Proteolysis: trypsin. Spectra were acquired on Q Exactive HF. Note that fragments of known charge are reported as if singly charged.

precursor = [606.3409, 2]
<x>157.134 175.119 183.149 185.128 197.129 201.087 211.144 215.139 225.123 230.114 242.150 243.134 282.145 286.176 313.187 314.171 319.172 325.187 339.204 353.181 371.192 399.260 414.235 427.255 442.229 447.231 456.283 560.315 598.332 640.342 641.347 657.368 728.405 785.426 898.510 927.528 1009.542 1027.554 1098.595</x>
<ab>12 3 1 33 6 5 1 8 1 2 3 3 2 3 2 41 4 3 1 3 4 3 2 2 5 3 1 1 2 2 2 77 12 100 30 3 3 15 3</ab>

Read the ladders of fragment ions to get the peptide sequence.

The precursor ion at m/z 606.3409 carries charge 2+, so its neutral mass is 1210.667 Da.

y series (read from the C-terminus; start 19.018, water plus a proton):
y1 175.119: +156.101 = R
y3 319.172: +144.053 = a gap that could be G + S
y4 447.231: +128.059 = Q
y5 560.315: +113.084 = L/I
y6 657.368: +97.053 = P
y7 728.405: +71.037 = A
y8 785.426: +57.021 = G
y9 898.510: +113.084 = L/I
y10 1027.554: +129.044 = E
y11 1098.595: +71.041 = A
Beyond the last y ion, up to the whole peptide (MH+): 113.08 = L/I

b ladder from the N-terminus, baseline proton = 1.007:
b2 185.128: +184.121 = a gap that could be A + L/I
b3 314.171: +129.043 = E
b4 427.255: +113.084 = L/I

Putting the steps together: LAELGAPLQ[144.053]R. This is not a full sequence. L = Leu or Ile.

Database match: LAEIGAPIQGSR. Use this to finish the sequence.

GS weighs 144.053, for the gap of 144.053.
The peptide's calculated mass is 1210.667 Da.

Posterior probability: 99%
Ions assigned:
| m/z | ion |
|---|---|
| 175.12 | y1 |
| 319.17 | y3 |
| 447.23 | y4 |
| 560.32 | y5 |
| 657.37 | y6 |
| 728.41 | y7 |
| 785.43 | y8 |
| 898.51 | y9 |
| 1027.55 | y10 |
| 1098.60 | y11 |
| 185.13 | b2 |
| 314.17 | b3 |
| 427.26 | b4 |
| 640.34 | y6-NH3 |
| 1009.54 | y10-H2O |
| 157.13 | a2 |
| 286.18 | a3 |
| 399.26 | a4 |
| 183.15 | int(PI-CO) |
| 201.09 | int(AE) |
| 211.14 | int(PI) |
| 215.14 | int(EI-CO) |
| 225.12 | int(EI-H2O) |
| 242.15 | int(IQ) |
| 243.13 | int(EI) |
| 339.20 | int(PIQ) |
| 371.19 | int(AEIG) |